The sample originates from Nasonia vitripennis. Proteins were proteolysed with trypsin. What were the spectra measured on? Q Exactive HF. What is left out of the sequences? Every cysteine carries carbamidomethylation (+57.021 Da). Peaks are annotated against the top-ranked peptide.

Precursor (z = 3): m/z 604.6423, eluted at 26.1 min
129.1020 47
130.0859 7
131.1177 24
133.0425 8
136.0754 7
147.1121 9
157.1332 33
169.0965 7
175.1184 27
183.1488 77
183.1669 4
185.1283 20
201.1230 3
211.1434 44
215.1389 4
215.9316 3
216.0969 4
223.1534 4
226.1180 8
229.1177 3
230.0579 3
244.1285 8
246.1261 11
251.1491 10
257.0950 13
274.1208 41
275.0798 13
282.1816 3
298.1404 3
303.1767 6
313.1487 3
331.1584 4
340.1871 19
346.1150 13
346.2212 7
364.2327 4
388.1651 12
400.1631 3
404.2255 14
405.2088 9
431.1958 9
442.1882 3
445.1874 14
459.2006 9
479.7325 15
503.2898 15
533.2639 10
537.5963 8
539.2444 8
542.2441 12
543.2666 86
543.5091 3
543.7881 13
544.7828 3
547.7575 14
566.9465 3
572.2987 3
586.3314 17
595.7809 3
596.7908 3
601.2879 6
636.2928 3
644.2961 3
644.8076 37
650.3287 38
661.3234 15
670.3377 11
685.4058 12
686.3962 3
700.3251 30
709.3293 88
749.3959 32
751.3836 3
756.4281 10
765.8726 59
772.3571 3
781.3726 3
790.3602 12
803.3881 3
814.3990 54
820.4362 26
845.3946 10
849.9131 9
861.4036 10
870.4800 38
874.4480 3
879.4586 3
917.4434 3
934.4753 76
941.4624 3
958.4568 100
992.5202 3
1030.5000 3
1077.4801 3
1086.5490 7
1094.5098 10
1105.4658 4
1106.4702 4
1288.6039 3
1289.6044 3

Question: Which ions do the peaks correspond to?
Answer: 175.1184 is y1 +R, 405.2088 is y3 +TE, 533.2639 is y4 +Q, 661.3234 is y5 +Q, 790.3602 is y6 +E, 861.4036 is y7 +A, 958.4568 is y8 +P, 479.7325 is y8²⁺, 1086.5490 is y9 +K, 601.2879 is y10²⁺ +D, 1288.6039 is y11 +S, 644.8076 is y11²⁺, 709.3293 is y12²⁺ +E, 765.8726 is y13²⁺ +L, 814.3990 is y14²⁺ +P, 543.2666 is y14³⁺, 849.9131 is y15²⁺ +A, 566.9465 is y15³⁺, 185.1283 is b2 +IA, 282.1816 is b3 +P, 644.2961 is y5-NH3, 772.3571 is y6-H2O, 636.2928 is y11-NH3²⁺, 700.3251 is y12-H2O²⁺, 934.4753 is b9-NH3, 157.1332 is a2, 169.0965 is int. AP, 183.1488 is int. PL-CO, 211.1434 is int. PL, 244.1285 is int. DK, 298.1404 is int. PAE, 313.1487 is int. SDK-H2O, 331.1584 is int. SDK, 340.1871 is int. PLE, 542.2441 is int. PLESD, 670.3377 is int. PLESDK, 1289.6044 is y11 isotope

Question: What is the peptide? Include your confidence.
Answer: IAPLESDKPAEQQTER 99%
Probable co-eluting peptide: ICNAVM(ox)VTQR, 2+, precursor 604.30. Ions: 274.1208 is b2, 303.1767 is y2, 388.1651 is b3, 404.2255 is y3, 459.2006 is b4, 503.2898 is y4, 650.3287 is y5, 749.3959 is y6, 820.4362 is y7, 1094.5098 is y9